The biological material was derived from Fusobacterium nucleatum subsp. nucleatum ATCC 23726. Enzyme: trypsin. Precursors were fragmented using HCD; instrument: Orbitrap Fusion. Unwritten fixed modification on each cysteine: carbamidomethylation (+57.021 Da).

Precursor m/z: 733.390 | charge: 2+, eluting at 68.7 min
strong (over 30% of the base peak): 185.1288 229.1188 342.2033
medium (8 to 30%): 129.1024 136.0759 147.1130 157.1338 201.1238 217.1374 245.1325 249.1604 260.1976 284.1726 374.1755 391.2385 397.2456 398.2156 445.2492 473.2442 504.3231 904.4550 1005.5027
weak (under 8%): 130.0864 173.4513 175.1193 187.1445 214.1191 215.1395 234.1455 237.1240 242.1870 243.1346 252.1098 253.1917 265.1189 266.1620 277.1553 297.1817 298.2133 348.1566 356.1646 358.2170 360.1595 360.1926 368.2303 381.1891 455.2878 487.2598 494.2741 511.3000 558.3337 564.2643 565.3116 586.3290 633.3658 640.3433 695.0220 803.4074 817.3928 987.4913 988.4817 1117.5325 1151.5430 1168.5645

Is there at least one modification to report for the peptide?
No, nothing to report.

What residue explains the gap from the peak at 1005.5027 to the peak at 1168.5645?
Taking the difference yields 163.0618, in agreement with tyrosine (Y), residue mass 163.0633.

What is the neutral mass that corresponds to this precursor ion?
1464.765 Da, which is the difference m/z − 1.00728 multiplied by 2.

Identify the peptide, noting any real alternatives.
LALYTTYEINHK (confidence 99%)

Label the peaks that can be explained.
- b(2), 185.1288
- y(1), 147.1130
- immonium Y, 136.0759
- a(2), 157.1338
- y(8), 1005.5027
- y(3), 398.2156
- y(1)-18, 129.1024
- y(2), 284.1726
- y(7), 904.4550
- b(3), 298.2133
- y(6), 803.4074
- y(9), 1168.5645
- y(4), 511.3000
- y(3)-17, 381.1891
- y(1)-17, 130.0864
- y(2)-18, 266.1620
- y(5), 640.3433
- y(8)-17, 988.4817
- y(4)-17, 494.2741
- y(8)-18, 987.4913
- y(9)-17, 1151.5430

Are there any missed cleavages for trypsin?
None were missed.

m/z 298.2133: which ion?
The signal at m/z 298.2133 corresponds to b(3), namely the first 3 residues (LAL), charge 1+.